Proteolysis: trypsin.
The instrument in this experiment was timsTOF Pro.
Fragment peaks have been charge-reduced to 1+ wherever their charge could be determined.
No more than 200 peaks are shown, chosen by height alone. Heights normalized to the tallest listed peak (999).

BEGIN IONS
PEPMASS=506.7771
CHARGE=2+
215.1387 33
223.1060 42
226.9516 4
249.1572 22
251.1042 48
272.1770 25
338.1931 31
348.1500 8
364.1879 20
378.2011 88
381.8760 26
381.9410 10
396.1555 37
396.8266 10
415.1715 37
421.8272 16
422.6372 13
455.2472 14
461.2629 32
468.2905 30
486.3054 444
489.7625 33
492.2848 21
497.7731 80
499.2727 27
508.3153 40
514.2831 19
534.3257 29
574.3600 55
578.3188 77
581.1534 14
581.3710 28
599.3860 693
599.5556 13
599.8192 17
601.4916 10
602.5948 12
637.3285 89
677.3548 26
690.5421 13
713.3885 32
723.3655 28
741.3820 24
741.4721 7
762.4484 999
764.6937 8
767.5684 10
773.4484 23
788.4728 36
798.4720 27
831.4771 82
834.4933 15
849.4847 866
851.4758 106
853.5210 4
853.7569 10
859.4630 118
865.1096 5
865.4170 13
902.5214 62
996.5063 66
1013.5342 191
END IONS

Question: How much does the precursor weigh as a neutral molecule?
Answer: Mass (neutral) 1011.540 Da, computed as (m/z − 1.00728) × 2.

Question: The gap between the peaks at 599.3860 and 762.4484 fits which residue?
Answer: The residue matching the gap of 163.0624 is tyrosine (Y), residue mass 163.0633.

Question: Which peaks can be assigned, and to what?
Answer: 272.1770 -> y2 +PR; 486.3054 -> y3 +K(hib); 599.3860 -> y4 +L; 762.4484 -> y5 +Y; 849.4847 -> y6 +S; 251.1042 -> b2 +YS; 741.3820 -> b5 +YLK(hib); 468.2905 -> y3-H2O; 831.4771 -> y6-H2O; 396.1555 -> b3-H2O; 723.3655 -> b5-H2O; 223.1060 -> a2; 713.3885 -> a5; 497.7731 -> parent-H2O^2; 364.1879 -> int SYL; 578.3188 -> int SYLK(hib)

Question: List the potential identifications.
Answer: YSYLK(hib)PR
Confidence in the match: 90%